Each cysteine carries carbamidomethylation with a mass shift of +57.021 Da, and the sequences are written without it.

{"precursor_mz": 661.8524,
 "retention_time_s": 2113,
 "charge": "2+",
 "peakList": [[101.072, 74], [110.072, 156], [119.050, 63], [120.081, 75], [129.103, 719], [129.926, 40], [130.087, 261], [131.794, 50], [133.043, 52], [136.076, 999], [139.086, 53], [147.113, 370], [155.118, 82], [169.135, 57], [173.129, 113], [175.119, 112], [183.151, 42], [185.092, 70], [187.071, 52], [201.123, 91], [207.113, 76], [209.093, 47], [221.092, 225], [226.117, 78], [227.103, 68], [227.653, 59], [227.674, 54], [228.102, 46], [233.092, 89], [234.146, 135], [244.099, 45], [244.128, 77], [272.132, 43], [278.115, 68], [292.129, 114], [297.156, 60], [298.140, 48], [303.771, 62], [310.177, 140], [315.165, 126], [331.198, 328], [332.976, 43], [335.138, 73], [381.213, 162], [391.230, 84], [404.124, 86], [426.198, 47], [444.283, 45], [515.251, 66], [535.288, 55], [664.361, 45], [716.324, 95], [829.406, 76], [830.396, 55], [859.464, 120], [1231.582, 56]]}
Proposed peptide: KDAAENSLIAYK (confidence 99%)
Modifications: none
Chemical formula: C58H95N15O20
Calculated mass: 1321.6878 Da
Error: +1.9 ppm
Explained intensity: 50%
Neutral mass: 1321.690 Da
Order not shown by the fragments: K1-D2, A4-E5, N6-S7
Peak identities:
129.103 → y(1)-H2O
130.087 → y(1)-NH3
136.076 → imm. Y
147.113 → y(1)
226.117 → b(2)-H2O
227.103 → b(2)-NH3
244.128 → b(2)
297.156 → b(3)-H2O
298.140 → b(3)-NH3
310.177 → y(2)
315.165 → b(3)
381.213 → y(3)
515.251 → b(5)
716.324 → b(7)
829.406 → b(8)

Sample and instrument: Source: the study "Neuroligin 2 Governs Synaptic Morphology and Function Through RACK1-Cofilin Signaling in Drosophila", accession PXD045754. Taxon: Drosophila melanogaster. Experimental condition: extract: affinity pull-down. Peptides were generated by digestion with trypsin. Tandem mass spectra were obtained on Q Exactive by means of HCD fragmentation.